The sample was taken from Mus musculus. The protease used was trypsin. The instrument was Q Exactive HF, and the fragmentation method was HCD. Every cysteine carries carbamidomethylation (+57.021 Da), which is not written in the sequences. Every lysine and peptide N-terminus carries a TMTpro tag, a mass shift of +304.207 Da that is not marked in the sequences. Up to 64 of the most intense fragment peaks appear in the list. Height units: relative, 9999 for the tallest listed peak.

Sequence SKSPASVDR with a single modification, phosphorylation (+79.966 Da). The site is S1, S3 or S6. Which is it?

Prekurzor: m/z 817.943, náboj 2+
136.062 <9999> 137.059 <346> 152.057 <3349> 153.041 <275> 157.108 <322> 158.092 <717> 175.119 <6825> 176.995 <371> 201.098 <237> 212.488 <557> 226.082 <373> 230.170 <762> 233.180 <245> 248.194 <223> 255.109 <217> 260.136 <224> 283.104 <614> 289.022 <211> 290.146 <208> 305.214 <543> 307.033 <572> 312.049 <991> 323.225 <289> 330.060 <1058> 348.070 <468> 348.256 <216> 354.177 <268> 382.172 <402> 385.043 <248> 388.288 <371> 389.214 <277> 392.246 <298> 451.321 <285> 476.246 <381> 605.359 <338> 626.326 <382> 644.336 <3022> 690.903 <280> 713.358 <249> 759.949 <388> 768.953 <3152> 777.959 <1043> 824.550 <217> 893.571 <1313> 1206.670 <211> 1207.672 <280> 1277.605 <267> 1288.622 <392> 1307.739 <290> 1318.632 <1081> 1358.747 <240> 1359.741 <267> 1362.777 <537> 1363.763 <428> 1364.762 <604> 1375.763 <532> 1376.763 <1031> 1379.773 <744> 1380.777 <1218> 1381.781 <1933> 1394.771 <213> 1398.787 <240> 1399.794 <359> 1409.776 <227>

It sits on S3: SKS(+79.97)PASVDR. A modification at S3 accounts for b1 at 392.246 and b2 at 824.550, whereas one at S1 does not. With the modification on S3 there is a fit to y4 at 476.246 and y6 at 644.336; with it on S6 there is not.

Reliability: 0.99
Fragment matches:
y1-H2O	157.11
y1-NH3	158.09
y1	175.12
y2	290.15
intact tag	305.21
y3	389.21
b1	392.25
y4	476.25
y6-H2O	626.33
y6	644.34
y7-H3PO4	713.36
precursor-H3PO4 2+	768.95
b2	824.55
b3-H3PO4	893.57
b8-H3PO4	1362.78